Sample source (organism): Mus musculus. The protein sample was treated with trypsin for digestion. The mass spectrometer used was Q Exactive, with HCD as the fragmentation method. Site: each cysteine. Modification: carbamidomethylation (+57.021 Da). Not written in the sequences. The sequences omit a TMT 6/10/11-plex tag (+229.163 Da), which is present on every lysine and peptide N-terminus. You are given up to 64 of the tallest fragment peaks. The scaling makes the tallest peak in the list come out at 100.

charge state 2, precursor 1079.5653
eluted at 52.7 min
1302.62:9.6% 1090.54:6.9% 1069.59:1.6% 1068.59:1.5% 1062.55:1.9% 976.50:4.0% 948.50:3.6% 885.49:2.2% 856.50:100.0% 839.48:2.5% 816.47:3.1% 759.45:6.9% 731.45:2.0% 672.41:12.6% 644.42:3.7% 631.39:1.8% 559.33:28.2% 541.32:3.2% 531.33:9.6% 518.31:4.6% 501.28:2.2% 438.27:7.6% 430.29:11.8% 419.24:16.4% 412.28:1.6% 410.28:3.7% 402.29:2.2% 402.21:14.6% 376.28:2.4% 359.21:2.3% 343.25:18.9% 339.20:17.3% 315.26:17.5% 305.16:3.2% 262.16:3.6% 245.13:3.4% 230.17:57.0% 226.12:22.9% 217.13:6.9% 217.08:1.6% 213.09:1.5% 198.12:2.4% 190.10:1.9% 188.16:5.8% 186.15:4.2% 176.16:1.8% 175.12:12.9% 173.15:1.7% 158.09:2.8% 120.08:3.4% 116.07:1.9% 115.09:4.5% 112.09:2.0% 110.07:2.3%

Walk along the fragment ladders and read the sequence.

For precursor m/z 1079.5653 and charge 2+: neutral mass 2157.116 Da.

y ladder, read from the C-terminal end, beginning with water plus a proton (19.018):
y1 175.12: +156.10 = R
y3 419.24: +244.12 = possibly F + P, or L/I + M (order not shown)
y4 518.31: +99.07 = V
y5 631.39: +113.08 = L/I
y7 856.50: +225.11 = possibly P + Q (order not shown)
y9 1068.59: +212.09 = possibly D + P (order not shown)
From the end of the y ladder to the whole peptide (MH+): 1089.53 = a stretch of undetermined residues

Beginning at a proton (1.007), read the b ions from the N-terminus:
b1 343.25: +342.24 = L/I with the terminal +229.16
b2 430.29: +87.04 = S
b3 559.33: +129.04 = E
b4 672.41: +113.08 = L/I
b5 759.45: +87.04 = S
b6 816.47: +57.02 = G
b7 976.50: +160.03 = C(+57.02)
b8 1090.54: +114.04 = N
b10 1302.62: +212.08 = possibly D + P (order not shown)

These steps get as far as LSELSGCN(212.08 Da)(225.11 Da)LV(244.12 Da)R, leaving the gaps open. L = Leu or Ile.

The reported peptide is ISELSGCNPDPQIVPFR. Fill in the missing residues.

The gap of 212.08 is PD, calculated 212.080.
The gap of 225.11 is PQ, calculated 225.111.
The gap of 244.12 is PF, calculated 244.121.
Total: 2157.109 Da calculated, 2157.116 Da from the precursor.

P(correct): 0.99
Labelled peaks:
* 856.50 = y7
* 230.17 = cleaved tag
* 559.33 = b3
* 226.12 = internal PQ
* 343.25 = b1
* 315.26 = a1
* 339.20 = internal PQI
* 419.24 = y3
* 402.21 = y3-NH3
* 175.12 = y1
* 672.41 = b4
* 430.29 = b2
* 1302.62 = b10
* 531.33 = a3
* 438.27 = internal PQIV
* 1090.54 = b8
* 759.45 = b5
* 217.13 = internal PF-CO
* 518.31 = y4
* 976.50 = b7
* 644.42 = a4
* 948.50 = a7
* 245.13 = internal PF
* 120.08 = Imm-F
* 541.32 = b3-H2O
* 305.16 = y2-NH3
* 816.47 = b6
* 158.09 = y1-NH3
* 839.48 = y7-NH3
* 198.12 = internal PQ-CO
* 402.29 = a2
* 501.28 = y4-NH3
* 112.09 = Imm-R-NH3
* 731.45 = a5
* 1062.55 = a8
* 631.39 = y5
* 217.08 = internal SE
* 1069.59 = y9 isotope
* 412.28 = b2-H2O
* 1068.59 = y9
* 213.09 = internal PD